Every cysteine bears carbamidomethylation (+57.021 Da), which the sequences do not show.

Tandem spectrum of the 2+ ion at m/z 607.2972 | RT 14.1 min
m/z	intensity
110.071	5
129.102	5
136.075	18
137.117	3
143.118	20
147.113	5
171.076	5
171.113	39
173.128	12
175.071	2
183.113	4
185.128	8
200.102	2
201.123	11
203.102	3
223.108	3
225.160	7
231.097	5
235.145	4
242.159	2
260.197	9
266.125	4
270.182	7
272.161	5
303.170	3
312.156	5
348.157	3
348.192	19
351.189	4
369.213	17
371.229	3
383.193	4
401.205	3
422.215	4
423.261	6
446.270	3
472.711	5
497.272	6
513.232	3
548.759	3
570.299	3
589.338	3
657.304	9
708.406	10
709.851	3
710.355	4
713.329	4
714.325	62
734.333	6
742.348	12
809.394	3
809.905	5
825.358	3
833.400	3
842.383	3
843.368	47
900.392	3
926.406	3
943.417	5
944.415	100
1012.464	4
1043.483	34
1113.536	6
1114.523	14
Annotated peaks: {"y1 +R(+10.01)": 185.128, "y2 +S": 272.161, "y3 +P": 369.213, "y4 +Q": 497.272, "y5 +C": 657.304, "y6 +G": 714.325, "y7 +E": 843.368, "y8 +T": 944.415, "y8^2": 472.711, "y9 +V": 1043.483, "y10 +A": 1114.523, "b2 +VA": 171.113, "b3 +V": 270.182, "b4 +T": 371.229, "y7-H2O": 825.358, "y8-H2O": 926.406, "y10-H2O^2": 548.759, "a2": 143.118, "internal VT-CO": 173.128, "internal VT-H2O": 183.113, "internal VT": 201.123, "internal TE-CO": 203.102, "internal TE": 231.097, "internal AVTE": 401.205}
Shortlist:
#1 VAVTEGCQPSR(+10.01) - 0.99
Modifications: a heavy SILAC label on R11
Molecular formula: C42[13C]6H82N12[15N]4O18S
Calculated monoisotopic mass: 1212.5796 Da
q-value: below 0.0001
Protein: Filamin-B (FLNB, O75369)
Protein positions: 1320-1330
Organism: Homo sapiens
Residues the ladder does not order: none

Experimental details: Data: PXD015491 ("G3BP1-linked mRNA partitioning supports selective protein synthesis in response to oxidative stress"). The analysed material came from Homo sapiens. The study asks how the stress granule nucleator G3BP1 partitions mRNAs and proteins under arsenite-induced oxidative stress in prostate cancer PC-3 cells. For proteomics, APEX proximity labelling compared heavy SILAC cells expressing APEX-G3BP1 with light SILAC cells expressing empty APEX vector, with or without arsenite. Biotinylated proteins were pulled down with streptavidin and the light and heavy samples were mixed per run. Recorded for this sample: strain: PC-3; material: cells; extract: streptavidin pull-down of APEX-biotinylated proteins; silac mix: light empty-vector APEX control and heavy APEX-G3BP1. Digestion: trypsin. These are HCD spectra acquired on Orbitrap Fusion Lumos.